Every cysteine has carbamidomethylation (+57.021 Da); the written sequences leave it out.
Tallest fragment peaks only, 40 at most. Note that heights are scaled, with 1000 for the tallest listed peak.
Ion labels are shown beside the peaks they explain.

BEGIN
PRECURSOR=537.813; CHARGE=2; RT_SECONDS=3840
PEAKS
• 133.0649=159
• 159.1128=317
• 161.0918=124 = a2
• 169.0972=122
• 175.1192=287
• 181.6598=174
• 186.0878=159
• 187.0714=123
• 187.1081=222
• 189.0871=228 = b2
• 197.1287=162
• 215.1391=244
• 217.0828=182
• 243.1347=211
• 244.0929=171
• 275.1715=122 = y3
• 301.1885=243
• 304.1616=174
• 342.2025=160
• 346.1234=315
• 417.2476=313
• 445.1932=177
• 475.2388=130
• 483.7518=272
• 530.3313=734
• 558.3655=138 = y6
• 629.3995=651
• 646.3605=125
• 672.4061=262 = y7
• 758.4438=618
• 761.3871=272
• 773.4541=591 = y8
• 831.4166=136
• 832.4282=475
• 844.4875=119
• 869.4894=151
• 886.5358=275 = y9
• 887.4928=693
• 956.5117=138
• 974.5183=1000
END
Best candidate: STLTNALVGAK
Confidence in the match: 99%
Modified residues: none
Formula: C46H83N13O16
Source protein: GTPase Era (era, P9WNK9)
Protein positions: 20-30
Organism: Mycobacterium tuberculosis
Neutral mass: 1073.611 Da
Order not fixed by the main ion series: S1-T2, A6-V8, G9-K11
Another precursor seems to contribute: VSEEVLLER, charge 2, m/z 537.30; its peaks: y1 175.1192, b2 187.1081, y2 304.1616, y3 417.2476, b4 445.1932, y4 530.3313, y5 629.3995, y6 758.4438, y8 974.5183

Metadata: The specimen is from Mycobacterium tuberculosis H37Rv. Protease used: trypsin. Source instrument: Orbitrap Eclipse.